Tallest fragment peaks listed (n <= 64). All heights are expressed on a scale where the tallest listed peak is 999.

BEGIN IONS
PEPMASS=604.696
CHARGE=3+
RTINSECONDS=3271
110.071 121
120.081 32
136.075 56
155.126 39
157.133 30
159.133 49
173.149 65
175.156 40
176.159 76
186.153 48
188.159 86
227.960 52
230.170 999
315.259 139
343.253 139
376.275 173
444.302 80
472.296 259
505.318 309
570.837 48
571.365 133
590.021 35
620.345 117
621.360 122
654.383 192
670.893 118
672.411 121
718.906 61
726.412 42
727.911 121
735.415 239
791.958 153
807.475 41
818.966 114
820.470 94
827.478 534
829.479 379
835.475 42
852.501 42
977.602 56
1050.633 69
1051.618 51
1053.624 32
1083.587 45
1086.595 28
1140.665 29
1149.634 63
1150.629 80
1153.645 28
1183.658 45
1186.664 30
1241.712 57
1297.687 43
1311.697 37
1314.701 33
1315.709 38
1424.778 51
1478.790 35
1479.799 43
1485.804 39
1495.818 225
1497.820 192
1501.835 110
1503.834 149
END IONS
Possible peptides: {"[TMT6plex]-IEVTYK[TMT6plex]DEK[TMT6plex]": "secure, 99%"}
Mods: a TMT 6/10/11-plex tag on the N-terminus, a TMT 6/10/11-plex tag on K6 and a TMT 6/10/11-plex tag on K9
Molecular formula: C74[13C]12H141N14[15N]3O24
Cleavages seen: 8 of 8
From protein: Heat shock 70 kDa protein cognate 4 (Hsc70-4, P11147)
Position in protein: 103-111
Protein's organism: Drosophila melanogaster
Annotation: imm(Y) = 136.08 | cleaved tag = 230.17 | a1 = 315.26 | b1 = 343.25 | y1 = 376.28 | a2 = 444.30 | b2 = 472.30 | y2 = 505.32 | y5²⁺ = 570.84 | b3 = 571.37 | y3 = 620.35 | y6²⁺ = 621.36 | b7²⁺ = 654.38 | y7²⁺ = 670.89 | b4 = 672.41 | b8²⁺ = 718.91 | y8-H2O²⁺ = 726.41 | y8²⁺ = 735.42 | a5 = 807.48 | b5 = 835.48 | y4 = 977.60 | y5 = 1140.67 | y6 = 1241.71

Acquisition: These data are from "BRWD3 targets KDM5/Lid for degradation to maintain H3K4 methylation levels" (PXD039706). The sample was obtained from Drosophila melanogaster. The sample: material: embryos; time: 18-24 h after egg laying; extract: anti-HA immunoprecipitation; mixed conditions: BRWD3-HA IP and Oregon-R control IP, 3 replicates each. Protease for the digest: trypsin. Which instrument and fragmentation? Orbitrap Fusion and HCD.